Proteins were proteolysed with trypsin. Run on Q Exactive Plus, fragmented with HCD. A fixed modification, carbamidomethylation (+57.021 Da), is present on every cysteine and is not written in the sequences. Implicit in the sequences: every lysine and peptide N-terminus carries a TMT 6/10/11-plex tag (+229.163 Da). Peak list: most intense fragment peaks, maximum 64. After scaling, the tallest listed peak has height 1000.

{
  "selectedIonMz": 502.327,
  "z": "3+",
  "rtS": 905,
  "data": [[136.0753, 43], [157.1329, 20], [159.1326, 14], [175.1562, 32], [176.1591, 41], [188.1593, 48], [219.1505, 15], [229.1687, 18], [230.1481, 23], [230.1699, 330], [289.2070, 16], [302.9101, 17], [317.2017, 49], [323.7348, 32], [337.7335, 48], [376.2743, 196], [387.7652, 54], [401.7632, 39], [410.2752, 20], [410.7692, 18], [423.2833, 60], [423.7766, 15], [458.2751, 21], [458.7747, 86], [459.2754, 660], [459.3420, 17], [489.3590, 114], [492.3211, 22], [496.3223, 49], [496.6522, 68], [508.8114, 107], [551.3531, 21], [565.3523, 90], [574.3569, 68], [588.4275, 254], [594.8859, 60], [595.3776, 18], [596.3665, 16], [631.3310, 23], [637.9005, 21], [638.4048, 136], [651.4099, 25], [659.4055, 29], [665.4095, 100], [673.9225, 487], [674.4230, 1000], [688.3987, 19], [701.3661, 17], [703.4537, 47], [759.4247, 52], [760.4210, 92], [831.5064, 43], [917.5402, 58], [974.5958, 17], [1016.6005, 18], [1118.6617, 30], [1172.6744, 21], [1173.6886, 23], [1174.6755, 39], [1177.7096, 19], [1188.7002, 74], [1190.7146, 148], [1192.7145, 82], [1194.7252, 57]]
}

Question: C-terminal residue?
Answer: K, lysine.

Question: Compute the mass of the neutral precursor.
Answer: 1503.959 Da, found by subtracting 1.00728 from the m/z and multiplying the difference by 3.

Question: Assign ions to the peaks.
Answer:
376.2743 → y1
489.3590 → y2
588.4275 → y3
703.4537 → y4
831.5064 → y5
594.8859 → y6++
317.2017 → b1
337.7335 → b2++
401.7632 → b3++
917.5402 → b4
459.2754 → b4++
508.8114 → b5++
565.3523 → b6++
289.2070 → a1
496.3223 → parent-H2O+++
496.6522 → parent-NH3+++
230.1699 → cleaved tag

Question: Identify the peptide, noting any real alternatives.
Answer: SKQDVLK (confidence 0.99)

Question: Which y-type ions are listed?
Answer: y1, y2, y3, y4, y5 and y6.